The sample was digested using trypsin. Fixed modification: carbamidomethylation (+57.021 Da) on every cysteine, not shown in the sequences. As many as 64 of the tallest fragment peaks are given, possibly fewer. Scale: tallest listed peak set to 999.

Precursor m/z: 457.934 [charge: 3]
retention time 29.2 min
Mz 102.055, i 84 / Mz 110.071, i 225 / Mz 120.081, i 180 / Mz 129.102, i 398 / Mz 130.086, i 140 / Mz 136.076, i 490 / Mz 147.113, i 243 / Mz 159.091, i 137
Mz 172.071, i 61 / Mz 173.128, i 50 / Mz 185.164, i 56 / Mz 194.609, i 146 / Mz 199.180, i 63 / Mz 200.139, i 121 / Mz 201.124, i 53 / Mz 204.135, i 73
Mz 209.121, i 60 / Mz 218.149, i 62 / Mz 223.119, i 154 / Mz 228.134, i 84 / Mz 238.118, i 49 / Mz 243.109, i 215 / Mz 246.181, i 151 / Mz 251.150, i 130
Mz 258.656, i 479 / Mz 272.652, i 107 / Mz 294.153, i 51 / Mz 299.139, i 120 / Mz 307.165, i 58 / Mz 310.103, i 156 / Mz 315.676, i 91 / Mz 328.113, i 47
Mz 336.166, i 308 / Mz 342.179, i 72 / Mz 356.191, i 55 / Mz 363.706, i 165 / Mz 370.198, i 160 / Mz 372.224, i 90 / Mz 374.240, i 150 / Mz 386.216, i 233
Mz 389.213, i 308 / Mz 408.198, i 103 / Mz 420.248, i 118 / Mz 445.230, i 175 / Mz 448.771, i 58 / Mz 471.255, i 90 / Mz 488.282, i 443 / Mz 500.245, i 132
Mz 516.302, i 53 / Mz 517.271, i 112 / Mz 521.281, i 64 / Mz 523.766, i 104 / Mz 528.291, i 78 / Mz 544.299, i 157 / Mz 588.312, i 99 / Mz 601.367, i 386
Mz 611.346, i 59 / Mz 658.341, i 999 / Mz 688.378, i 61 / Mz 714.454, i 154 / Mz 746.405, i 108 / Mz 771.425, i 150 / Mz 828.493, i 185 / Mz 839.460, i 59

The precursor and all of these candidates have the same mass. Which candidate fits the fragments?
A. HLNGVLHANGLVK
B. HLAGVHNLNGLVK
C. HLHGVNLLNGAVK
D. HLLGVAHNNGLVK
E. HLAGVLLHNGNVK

C
The number of matched b and y ions is 7 for A, 3 for B, 17 for C, 3 for D and 3 for E.

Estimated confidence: 99%
Identified fragments: imm H = 110.071; y1-H2O = 129.102; y1-NH3 = 130.086; y1 = 147.113; int NG = 172.071; b3++ = 194.609; int NL-CO = 200.139; b4++ = 223.119; int NL = 228.134; int NGA = 243.109; y2 = 246.181; b2 = 251.150; b5++ = 272.652; int HGV = 294.153; int NGAV = 342.179; int LNGA = 356.191; b3-H2O = 370.198; y4 = 374.240; b7++ = 386.216; int HGVN = 408.198; b4 = 445.230; y5-NH3 = 471.255; y5 = 488.282; a5 = 516.302; b10++ = 528.291; b5 = 544.299; y6 = 601.367; b6 = 658.341; y7 = 714.454; b7 = 771.425; y8 = 828.493